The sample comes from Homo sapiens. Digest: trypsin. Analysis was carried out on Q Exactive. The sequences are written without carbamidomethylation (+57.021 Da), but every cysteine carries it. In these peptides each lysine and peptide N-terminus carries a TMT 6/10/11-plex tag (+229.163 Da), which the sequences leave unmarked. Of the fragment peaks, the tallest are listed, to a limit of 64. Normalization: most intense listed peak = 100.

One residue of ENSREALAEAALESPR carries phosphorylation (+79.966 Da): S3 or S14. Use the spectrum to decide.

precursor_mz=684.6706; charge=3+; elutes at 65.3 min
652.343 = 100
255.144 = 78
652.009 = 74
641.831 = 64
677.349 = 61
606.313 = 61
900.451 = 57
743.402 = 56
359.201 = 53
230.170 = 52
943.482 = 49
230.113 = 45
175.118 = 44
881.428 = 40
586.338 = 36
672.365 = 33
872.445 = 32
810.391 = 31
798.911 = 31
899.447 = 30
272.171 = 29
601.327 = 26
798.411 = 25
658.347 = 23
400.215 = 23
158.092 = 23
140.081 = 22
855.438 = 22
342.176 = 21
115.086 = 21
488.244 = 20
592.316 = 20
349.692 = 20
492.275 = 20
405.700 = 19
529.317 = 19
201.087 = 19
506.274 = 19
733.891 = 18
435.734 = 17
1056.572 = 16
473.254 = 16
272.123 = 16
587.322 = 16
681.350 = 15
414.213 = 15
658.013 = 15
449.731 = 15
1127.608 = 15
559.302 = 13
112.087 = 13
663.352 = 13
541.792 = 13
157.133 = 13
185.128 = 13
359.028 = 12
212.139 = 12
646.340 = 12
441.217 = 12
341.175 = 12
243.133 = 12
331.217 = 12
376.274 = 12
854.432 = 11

The fragment evidence, y3 at 359.201, y7 at 743.402 and y9 at 943.482, agrees with S3 but not with S14. The site turns out to be S3: ENS(ph)REALAEAALESPR.

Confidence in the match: almost certain
Explained peaks: 175.118 is y1, 272.171 is y2, 359.201 is y3, 488.244 is y4, 601.327 is y5, 672.365 is y6, 743.402 is y7, 872.445 is y8, 943.482 is y9, 1056.572 is y10, 1127.608 is y11, 473.254 is b2, 158.092 is y1-NH3, 255.144 is y2-NH3, 342.176 is y3-NH3, 854.432 is y8-H2O, 349.692 is b4-H3PO4 2+, 414.213 is b5-H3PO4 2+, 449.731 is b6-H3PO4 2+, 506.274 is b7-H3PO4 2+, 541.792 is b8-H3PO4 2+, 606.313 is b9-H3PO4 2+, 641.831 is b10-H3PO4 2+, 677.349 is b11-H3PO4 2+, 733.891 is b12-H3PO4 2+, 798.411 is b13-H3PO4 2+, 331.217 is a1, 652.009 is parent-H3PO4 3+, 157.133 is int(AL-CO), 185.128 is int(AL), 201.087 is int(EA), 243.133 is int(LE), 272.123 is int(AEA), 112.087 is immonium R-NH3, 230.170 is tag ion, 652.343 is parent-H3PO4 3+ M+1, 798.911 is b13-H3PO4 2+ M+1